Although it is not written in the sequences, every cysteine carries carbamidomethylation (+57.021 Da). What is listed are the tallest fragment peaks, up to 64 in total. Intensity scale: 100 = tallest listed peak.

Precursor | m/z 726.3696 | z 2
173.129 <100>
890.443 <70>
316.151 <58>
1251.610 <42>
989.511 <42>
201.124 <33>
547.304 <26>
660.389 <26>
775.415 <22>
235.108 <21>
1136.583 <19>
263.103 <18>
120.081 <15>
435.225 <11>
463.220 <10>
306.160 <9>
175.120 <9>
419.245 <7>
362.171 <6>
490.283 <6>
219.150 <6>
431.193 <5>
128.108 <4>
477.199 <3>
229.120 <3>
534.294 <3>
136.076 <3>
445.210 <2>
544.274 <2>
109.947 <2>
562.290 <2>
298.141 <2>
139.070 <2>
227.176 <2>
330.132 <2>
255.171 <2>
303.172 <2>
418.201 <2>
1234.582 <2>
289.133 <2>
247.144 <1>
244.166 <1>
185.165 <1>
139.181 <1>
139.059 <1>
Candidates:
- SIDFVDDLGAIMR [0.99]
Modified residues: none | Precursor error: +8.3 ppm | Share of listed intensity explained: 95% | Bonds covered: 11 of 12 | From protein: Uncharacterized protein (NEMVEDRAFT_v1g208016, A7S7J3) | Protein positions: 669-681 | Taxon: Nematostella vectensis | Measured neutral mass: 1450.725 Da | Termini: one end was not made by the enzyme | Residues whose order the peaks leave open: S1-I2
Fragment assignments: y1 +R (175.12), y2 +M (306.16), y3 +I (419.25), y4 +A (490.28), y5 +G (547.30), y6 +L (660.39), y7 +D (775.42), y8 +D (890.44), y9 +V (989.51), y10 +F (1136.58), y11 +D (1251.61), b2 +SI (201.12), b3 +D (316.15), b4 +F (463.22), b5 +V (562.29), y2-NH3 (289.13), y11-NH3 (1234.58), b3-H2O (298.14), b4-H2O (445.21), b5-H2O (544.27), a2 (173.13), a4 (435.23), a5 (534.29), internal FV-CO (219.15), internal ID (229.12), internal DF-CO (235.11), internal FV (247.14), internal DF (263.10), internal VDD (330.13), internal DFV (362.17), internal DFVD (477.20), Imm-F (120.08)

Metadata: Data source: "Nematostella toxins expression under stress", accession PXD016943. This one is from Nematostella vectensis. Enzymatic digestion was performed using trypsin. Mass spectrometer Q Exactive, fragmentation HCD.